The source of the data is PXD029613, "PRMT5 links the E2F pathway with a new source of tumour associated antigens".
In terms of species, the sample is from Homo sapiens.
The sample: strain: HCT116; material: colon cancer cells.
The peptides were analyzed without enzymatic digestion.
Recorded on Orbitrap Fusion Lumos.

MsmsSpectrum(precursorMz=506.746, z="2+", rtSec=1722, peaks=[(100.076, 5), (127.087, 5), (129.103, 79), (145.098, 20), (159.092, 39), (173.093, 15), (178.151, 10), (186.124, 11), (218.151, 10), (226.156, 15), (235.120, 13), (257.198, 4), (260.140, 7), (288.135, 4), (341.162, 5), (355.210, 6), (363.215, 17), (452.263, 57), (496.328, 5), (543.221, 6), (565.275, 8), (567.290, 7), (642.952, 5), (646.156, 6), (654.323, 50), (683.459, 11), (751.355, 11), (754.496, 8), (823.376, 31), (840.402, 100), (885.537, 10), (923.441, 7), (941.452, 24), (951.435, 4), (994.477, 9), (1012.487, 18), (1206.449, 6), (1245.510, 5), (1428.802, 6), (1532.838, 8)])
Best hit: ATWSDPHKA
How sure: 0.99
Molecular formula: C45H65N13O14 | Calculated monoisotopic mass: 1011.4774 Da | Explained intensity: 65% | Bonds covered: 8 of 8 | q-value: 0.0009 | From protein: L-xylulose reductase (DCXR, Q7Z4W1) | Protein positions: 189-197 | Organism: Homo sapiens | Neutral mass: 1011.477 Da | Order not fixed by the main ion series: none
Annotation:
840.40 y7
452.26 y4
654.32 y6
159.09 W immonium
823.38 y7-NH3
941.45 y8
145.10 a2
1012.49 precursor
363.22 internal PHK
173.09 b2
235.12 internal PH
218.15 y2
260.14 internal TW-CO
567.29 y5
923.44 b8
355.21 y3
543.22 b5-H2O
341.16 b3-H2O
288.14 internal TW